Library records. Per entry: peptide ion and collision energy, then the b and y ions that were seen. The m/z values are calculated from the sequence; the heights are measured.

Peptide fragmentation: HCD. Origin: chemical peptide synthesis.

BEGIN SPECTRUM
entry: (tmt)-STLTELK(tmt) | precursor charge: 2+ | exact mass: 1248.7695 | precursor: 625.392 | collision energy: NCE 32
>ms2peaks
489.360 <100%> [y2]
719.450 <94%> [y4]
761.424 <92%> [b5]
376.276 <91%> [y1]
531.334 <67%> [b3]
933.582 <59%> [y6]
874.508 <58%> [b6]
317.202 <57%> [b1]
832.534 <54%> [y5]
418.250 <53%> [b2]
618.402 <49%> [y3]
632.382 <40%> [b4]
END SPECTRUM

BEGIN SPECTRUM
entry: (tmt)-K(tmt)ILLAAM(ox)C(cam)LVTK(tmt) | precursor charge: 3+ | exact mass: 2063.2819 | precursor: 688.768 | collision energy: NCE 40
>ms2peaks
576.392 <100%> [y3]
477.323 <94%> [y2]
499.362 <93%> [b5^2]
407.302 <81%> [b3^2]
463.844 <76%> [b4^2]
534.881 <73%> [b6^2]
376.276 <39%> [y1]
350.760 <33%> [b2^2]
689.476 <27%> [y4]
849.507 <24%> [y5]
813.596 <21%> [b3]
926.680 <20%> [b4]
997.717 <19%> [b5]
587.428 <17%> [b1]
608.399 <15%> [b7^2]
294.218 <14%> [b1^2]
700.512 <14%> [b2]
1068.755 <14%> [b6]
688.414 <9%> [b8^2]
1215.790 <2%> [b7]
744.956 <1%> [b9^2]
1689.021 <1%> [b11]
END SPECTRUM

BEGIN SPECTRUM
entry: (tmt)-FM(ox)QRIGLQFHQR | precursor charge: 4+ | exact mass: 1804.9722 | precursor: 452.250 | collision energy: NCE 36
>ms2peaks
440.236 <100%> [y3]
303.178 <81%> [y2]
587.305 <58%> [y4]
489.773 <49%> [b6^2]
220.622 <48%> [y3^2]
175.119 <43%> [y1]
546.315 <32%> [b7^2]
610.345 <24%> [b8^2]
377.239 <20%> [b1]
683.879 <14%> [b9^2]
715.363 <14%> [y5]
404.720 <13%> [b4^2]
294.156 <11%> [y4^2]
443.238 <8%> [y7^2]
885.469 <6%> [y7]
524.274 <5%> [b2]
428.242 <3%> [y10^3]
499.780 <3%> [y8^2]
641.860 <3%> [y10^2]
998.553 <3%> [y8]
358.185 <2%> [y5^2]
414.727 <2%> [y6^2]
477.254 <2%> [y11^3]
828.448 <2%> [y6]
978.539 <1%> [b6]
1091.623 <1%> [b7]
END SPECTRUM

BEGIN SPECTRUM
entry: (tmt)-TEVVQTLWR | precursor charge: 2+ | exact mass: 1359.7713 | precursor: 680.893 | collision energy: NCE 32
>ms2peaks
175.119 <100%> [y1]
887.504 <69%> [b6]
658.397 <65%> [b4]
1000.588 <61%> [b7]
460.260 <59%> [b2]
786.456 <58%> [b5]
559.329 <52%> [b3]
901.525 <49%> [y7]
1030.568 <44%> [y8]
331.218 <36%> [b1]
802.457 <34%> [y6]
1186.667 <27%> [b8]
575.330 <14%> [y4]
703.389 <14%> [y5]
361.198 <13%> [y2]
474.282 <10%> [y3]
END SPECTRUM

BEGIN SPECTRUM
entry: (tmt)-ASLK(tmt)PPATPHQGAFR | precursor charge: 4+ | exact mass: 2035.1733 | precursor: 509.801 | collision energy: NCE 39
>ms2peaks
429.794 <100%> [b4^2]
562.366 <44%> [b7^2]
578.305 <41%> [y5]
612.889 <41%> [b8^2]
450.246 <31%> [y4]
715.363 <16%> [y6]
358.185 <14%> [y6^2]
812.416 <12%> [y7]
175.119 <11%> [y1]
478.321 <9%> [b5^2]
406.712 <8%> [y7^2]
388.239 <6%> [b2]
305.159 <5%> [y8^3]
501.323 <4%> [b3]
301.207 <3%> [b1]
322.187 <3%> [y2]
486.966 <3%> [b10^3]
858.581 <3%> [b4]
393.224 <2%> [y3]
548.659 <2%> [b12^3]
589.807 <2%> [y11^2]
1081.554 <2%> [y10]
1178.607 <2%> [y11]
529.652 <1%> [b11^3]
729.945 <1%> [b10^2]
913.464 <1%> [y8]
END SPECTRUM

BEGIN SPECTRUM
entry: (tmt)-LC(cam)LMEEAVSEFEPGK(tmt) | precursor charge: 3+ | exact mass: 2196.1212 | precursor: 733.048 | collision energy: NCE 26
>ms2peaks
530.350 <100%> [y3]
1076.532 <34%> [b7]
1175.600 <31%> [b8]
265.679 <20%> [y3^2]
659.393 <20%> [y4]
806.461 <16%> [y5]
1005.495 <14%> [b6]
1022.536 <13%> [y7]
1391.675 <10%> [b10]
876.452 <8%> [b5]
747.409 <7%> [b4]
1667.786 <7%> [b12]
1262.632 <6%> [b9]
433.297 <5%> [y2]
376.276 <4%> [y1]
935.504 <4%> [y6]
1538.743 <3%> [b11]
616.369 <2%> [b3]
END SPECTRUM

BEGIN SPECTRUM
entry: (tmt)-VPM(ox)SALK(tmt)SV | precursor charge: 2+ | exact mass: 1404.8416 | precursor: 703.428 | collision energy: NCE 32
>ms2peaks
329.239 <100%> [b1]
1077.618 <35%> [y8]
539.312 <23%> [y8^2]
601.373 <8%> [b7^2]
562.376 <6%> [y3]
833.529 <6%> [y6]
644.889 <5%> [b8^2]
675.460 <4%> [y4]
746.497 <4%> [y5]
731.396 <1%> [b5]
844.480 <1%> [b6]
END SPECTRUM

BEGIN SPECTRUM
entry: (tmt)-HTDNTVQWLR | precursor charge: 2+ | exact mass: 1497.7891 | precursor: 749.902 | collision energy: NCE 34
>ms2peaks
916.500 <100%> [y7]
583.304 <85%> [b3]
175.119 <70%> [y1]
1132.575 <64%> [y9]
367.229 <61%> [b1]
1025.521 <48%> [b7]
897.463 <35%> [b6]
513.264 <33%> [b7^2]
399.701 <22%> [b5^2]
1324.685 <20%> [b9]
798.394 <19%> [b5]
1031.527 <19%> [y8]
474.282 <14%> [y3]
468.277 <13%> [b2]
602.341 <13%> [y4]
606.304 <12%> [b8^2]
697.347 <12%> [b4]
1211.601 <12%> [b8]
449.235 <10%> [b6^2]
288.203 <9%> [y2]
701.409 <9%> [y5]
802.457 <9%> [y6]
662.846 <4%> [b9^2]
END SPECTRUM

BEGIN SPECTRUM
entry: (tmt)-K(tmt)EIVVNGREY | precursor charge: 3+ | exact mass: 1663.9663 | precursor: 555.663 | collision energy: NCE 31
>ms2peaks
358.739 <100%> [b2^2]
464.815 <74%> [b4^2]
415.281 <56%> [b3^2]
514.349 <47%> [b5^2]
737.358 <44%> [y6]
836.426 <41%> [y7]
571.371 <38%> [b6^2]
949.510 <27%> [y8]
182.081 <23%> [y1]
599.882 <23%> [b7^2]
638.289 <22%> [y5]
1078.553 <15%> [y9]
294.218 <13%> [b1^2]
524.246 <8%> [y4]
716.471 <4%> [b2]
END SPECTRUM

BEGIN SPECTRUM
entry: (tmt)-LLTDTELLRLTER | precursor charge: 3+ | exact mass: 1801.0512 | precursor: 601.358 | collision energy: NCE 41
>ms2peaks
175.119 <100%> [y1]
565.830 <99%> [y9^2]
672.413 <69%> [b4]
343.254 <43%> [b1]
902.503 <33%> [b6]
450.785 <32%> [y7^2]
518.293 <30%> [y4]
456.338 <28%> [b2]
773.461 <21%> [b5]
730.409 <20%> [y12^2]
557.386 <16%> [b3]
814.477 <14%> [b12^2]
405.209 <12%> [y3]
642.890 <9%> [b9^2]
673.867 <8%> [y11^2]
674.394 <8%> [y5]
1015.587 <7%> [b7]
304.162 <6%> [y2]
394.243 <5%> [y6^2]
515.306 <4%> [y8^2]
623.344 <4%> [y10^2]
337.701 <3%> [y5^2]
699.432 <2%> [b10^2]
749.956 <2%> [b11^2]
1128.671 <2%> [b8]
END SPECTRUM

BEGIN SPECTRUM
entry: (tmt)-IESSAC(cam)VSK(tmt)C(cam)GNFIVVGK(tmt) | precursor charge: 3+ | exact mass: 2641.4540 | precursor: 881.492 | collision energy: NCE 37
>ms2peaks
433.297 <100%> [y2]
532.366 <80%> [y3]
631.434 <73%> [y4]
876.445 <70%> [b12^2]
949.979 <53%> [b13^2]
343.254 <49%> [b1]
472.297 <47%> [b2]
1006.521 <45%> [b14^2]
376.276 <39%> [y1]
877.429 <38%> [b6]
1056.055 <32%> [b15^2]
744.518 <29%> [y5]
559.329 <22%> [b3]
717.398 <22%> [b5]
646.361 <21%> [b4]
710.897 <21%> [b9^2]
833.989 <19%> [y11^2]
1150.611 <19%> [y17^2]
891.586 <17%> [y6]
976.497 <15%> [b7]
790.473 <14%> [y10^2]
790.912 <12%> [b10^2]
1105.589 <12%> [b16^2]
1062.651 <11%> [y8]
1086.089 <11%> [y16^2]
1222.682 <11%> [y9]
819.423 <10%> [b11^2]
1063.529 <10%> [b8]
963.539 <9%> [y13^2]
883.524 <8%> [y12^2]
1042.573 <8%> [y15^2]
999.057 <7%> [y14^2]
1005.629 <4%> [y7]
1134.100 <4%> [b17^2]
END SPECTRUM

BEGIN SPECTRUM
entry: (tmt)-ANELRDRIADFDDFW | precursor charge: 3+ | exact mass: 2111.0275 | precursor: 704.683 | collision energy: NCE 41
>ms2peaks
544.293 <100%> [b3]
205.097 <62%> [y1]
415.250 <40%> [b2]
692.381 <30%> [b10^2]
823.428 <29%> [b12^2]
464.756 <28%> [b6^2]
301.207 <21%> [b1]
352.166 <16%> [y2]
657.377 <16%> [b4]
880.942 <14%> [b13^2]
634.867 <13%> [b9^2]
407.243 <9%> [b5^2]
542.807 <9%> [b7^2]
928.505 <7%> [b6]
765.915 <3%> [b11^2]
813.478 <3%> [b5]
599.349 <2%> [b8^2]
END SPECTRUM